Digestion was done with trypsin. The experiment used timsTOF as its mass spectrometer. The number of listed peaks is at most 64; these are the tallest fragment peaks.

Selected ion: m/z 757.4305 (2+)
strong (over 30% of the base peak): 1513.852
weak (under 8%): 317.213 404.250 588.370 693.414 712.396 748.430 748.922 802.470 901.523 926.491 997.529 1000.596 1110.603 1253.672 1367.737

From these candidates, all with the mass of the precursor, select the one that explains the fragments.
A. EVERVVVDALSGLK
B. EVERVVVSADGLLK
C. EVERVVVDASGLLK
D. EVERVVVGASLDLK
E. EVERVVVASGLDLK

Best fit: A
Totals of matched b and y ions: 11 for A, 5 for B, 8 for C, 5 for D and 5 for E.

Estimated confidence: 99%
Interpreted peaks:
  1513.852 precursor+
  926.491 b8+
  748.430 precursor-H2O++
  588.370 y6+
  748.922 precursor-NH3++
  997.529 b9+
  1110.603 b10+
  712.396 b6+
  802.470 y8+
  1367.737 b13+
  317.213 y3+
  404.250 y4+
  901.523 y9+
  1000.596 y10+